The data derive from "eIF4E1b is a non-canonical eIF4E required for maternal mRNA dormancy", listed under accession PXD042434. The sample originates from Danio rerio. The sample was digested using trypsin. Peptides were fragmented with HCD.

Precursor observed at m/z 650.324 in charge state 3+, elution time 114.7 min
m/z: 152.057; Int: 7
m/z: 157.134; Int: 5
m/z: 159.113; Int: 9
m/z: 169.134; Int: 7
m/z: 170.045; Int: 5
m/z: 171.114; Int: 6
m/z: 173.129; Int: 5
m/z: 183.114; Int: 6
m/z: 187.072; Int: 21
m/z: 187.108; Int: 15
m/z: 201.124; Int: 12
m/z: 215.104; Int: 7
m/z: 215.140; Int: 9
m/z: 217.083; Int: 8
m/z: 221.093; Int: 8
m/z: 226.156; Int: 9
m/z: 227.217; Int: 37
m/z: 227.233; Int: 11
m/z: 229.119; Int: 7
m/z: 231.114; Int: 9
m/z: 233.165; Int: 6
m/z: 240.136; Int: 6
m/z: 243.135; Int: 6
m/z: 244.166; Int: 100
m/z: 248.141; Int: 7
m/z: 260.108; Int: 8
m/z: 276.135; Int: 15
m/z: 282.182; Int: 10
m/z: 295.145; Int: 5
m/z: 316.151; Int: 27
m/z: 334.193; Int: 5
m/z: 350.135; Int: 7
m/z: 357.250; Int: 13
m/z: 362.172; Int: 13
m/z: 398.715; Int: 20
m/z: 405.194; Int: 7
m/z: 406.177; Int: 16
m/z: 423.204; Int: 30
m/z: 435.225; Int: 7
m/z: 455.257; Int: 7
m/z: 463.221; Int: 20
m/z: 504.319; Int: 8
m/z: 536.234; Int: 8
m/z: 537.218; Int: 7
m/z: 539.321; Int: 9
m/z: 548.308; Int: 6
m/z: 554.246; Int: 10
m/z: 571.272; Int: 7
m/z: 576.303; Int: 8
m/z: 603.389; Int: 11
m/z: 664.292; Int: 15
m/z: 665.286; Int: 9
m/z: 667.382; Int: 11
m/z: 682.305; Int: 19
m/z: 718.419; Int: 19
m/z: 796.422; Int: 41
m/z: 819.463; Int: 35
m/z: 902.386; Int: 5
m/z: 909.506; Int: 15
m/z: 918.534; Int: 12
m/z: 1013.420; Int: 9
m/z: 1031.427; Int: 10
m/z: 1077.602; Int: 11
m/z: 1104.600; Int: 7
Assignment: QFFMQYGEVTDVFIPK, secure
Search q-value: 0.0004
Peak assignments: 244.166: y2; 819.463: y7; 423.204: b3; 316.151: internal VTD; 187.072: internal GE; 463.221: internal TDVF; 682.305: b5; 718.419: y6; 406.177: b3-NH3; 187.108: internal DV-CO; 664.292: b5-H2O; 276.135: b2; 357.250: y3; 362.172: internal DVF; 918.534: y8; 201.124: internal VT; 603.389: y5; 554.246: b4; 1031.427: b8; 226.156: y2-H2O; 1013.420: b8-H2O; 536.234: b4-H2O; 260.108: internal MQ; 221.093: internal YG; 504.319: y4; 217.083: internal TD; 350.135: internal YGE; 1104.600: y10; 215.104: internal DV; 248.141: a2; 405.194: b3-H2O; 229.119: internal EV; 537.218: b4-NH3; 183.114: internal VT-H2O; 173.129: internal VT-CO; 295.145: internal FF; 902.386: b7